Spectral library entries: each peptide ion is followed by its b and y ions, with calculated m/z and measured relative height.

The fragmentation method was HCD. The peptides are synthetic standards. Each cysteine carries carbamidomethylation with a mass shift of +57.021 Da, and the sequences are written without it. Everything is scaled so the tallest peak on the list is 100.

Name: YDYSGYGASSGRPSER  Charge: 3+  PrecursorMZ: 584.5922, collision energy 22
175.119; 1 y1
279.098; 38 b2
394.704; 1 y7++
438.220; 2 y8++
442.161; 11 b3
473.739; 2 y9++
502.249; 18 y10++
529.193; 5 b4
586.214; 2 b5
612.292; 51 y12++
655.808; 67 y13++
737.339; 100 y14++
749.278; 1 b6
794.853; 25 y15++

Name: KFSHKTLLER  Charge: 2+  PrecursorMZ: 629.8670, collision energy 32
175.119; 68 y1
276.171; 22 b2
304.162; 19 y2
363.203; 13 b3
417.246; 13 y3
448.769; 49 y7++
492.285; 86 y8++
500.262; 44 b4
530.330; 19 y4
565.819; 74 y9++
628.357; 17 b5
631.377; 90 y5
759.472; 89 y6
896.531; 46 y7
955.572; 7 b8
983.563; 100 y8
1084.615; 19 b9
1130.632; 36 y9

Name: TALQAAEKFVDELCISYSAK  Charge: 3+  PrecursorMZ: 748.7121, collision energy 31
147.113; 14 y1
173.092; 88 b2
218.150; 11 y2
286.176; 31 b3
305.182; 31 y3
414.235; 14 b4
414.700; 11 y7++
468.245; 29 y4
471.242; 10 y8++
485.272; 13 b5
555.277; 79 y5
587.809; 12 b11++
652.330; 9 b12++
668.361; 57 y6
685.352; 14 b7
708.872; 5 b13++
780.392; 20 y13++
813.446; 10 b8
828.392; 100 y7
844.914; 12 y14++
845.429; 12 b15++
880.432; 33 y15++
915.951; 67 y16++
941.476; 33 y8
960.515; 20 b9
979.980; 52 y17++
1036.522; 31 y18++
1059.583; 8 b10
1070.519; 18 y9
1174.610; 7 b11
1185.546; 47 y10
1284.614; 19 y11
1303.653; 10 b12
1416.737; 6 b13
1431.682; 23 y12

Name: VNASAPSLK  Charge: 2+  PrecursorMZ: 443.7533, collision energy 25
147.113; 3 y1
214.119; 56 b2
222.644; 1 y4++
258.163; 1 y5++
260.197; 2 y2
285.156; 12 b3
301.679; 1 y6++
337.198; 2 y7++
347.229; 2 y3
372.188; 1 b4
394.219; 6 y8++
443.225; 1 b5
444.282; 36 y4
515.319; 38 y5
602.351; 53 y6
673.388; 100 y7
740.394; 1 b8
787.431; 42 y8

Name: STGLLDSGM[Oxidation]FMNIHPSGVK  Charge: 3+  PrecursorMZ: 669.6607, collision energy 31
147.113; 20 y1
189.087; 23 b2
246.108; 33 b3
246.181; 3 y2
303.203; 6 y3
359.193; 25 b4
369.219; 3 y7++
390.235; 15 y4
472.277; 6 b5
487.287; 100 y5
491.761; 4 y9++
565.295; 5 y10++
624.346; 35 y6
638.812; 6 y11++
667.323; 12 y12++
710.839; 20 y13++
760.847; 2 b14++
768.353; 26 y14++
824.895; 16 y15++
851.473; 31 y8
909.948; 5 y17++
982.514; 24 y9
1129.582; 22 y10
1276.618; 2 y11
1333.639; 4 y12
1420.671; 3 y13

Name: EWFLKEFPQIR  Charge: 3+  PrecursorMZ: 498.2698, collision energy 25
175.119; 3 y1
257.161; 54 y4++
288.203; 8 y2
316.129; 4 b2
330.695; 4 y5++
395.216; 1 y6++
416.262; 18 y3
459.264; 40 y7++
463.198; 1 b3
490.747; 1 b7++
513.314; 100 y4
515.806; 37 y8++
576.282; 1 b4
589.340; 83 y9++
660.383; 10 y5
682.380; 4 y10++
704.377; 1 b5
789.425; 13 y6
833.419; 2 b6
917.520; 3 y7
980.488; 1 b7
1030.604; 1 y8

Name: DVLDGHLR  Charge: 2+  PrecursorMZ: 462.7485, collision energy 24
175.119; 5 y1
215.103; 50 b2
241.645; 3 y4++
288.203; 4 y2
299.159; 5 y5++
328.187; 6 b3
355.701; 64 y6++
405.235; 9 y7++
425.262; 4 y3
443.214; 3 b4
482.283; 32 y4
597.310; 68 y5
637.294; 2 b6
710.394; 100 y6
750.378; 2 b7

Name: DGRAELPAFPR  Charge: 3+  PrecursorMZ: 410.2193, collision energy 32
136.589; 1 y2++
173.056; 1 b2
175.119; 13 y1
200.601; 1 b4++
210.124; 1 y3++
265.122; 3 b5++
272.172; 20 y2
294.169; 32 y5++
321.664; 1 b6++
329.157; 6 b3
370.190; 2 b7++
400.194; 7 b4
405.709; 1 b8++
419.240; 34 y3
490.277; 69 y4
529.237; 100 b5
557.312; 1 y10++
587.330; 70 y5
642.321; 38 b6
700.414; 1 y6
810.410; 4 b8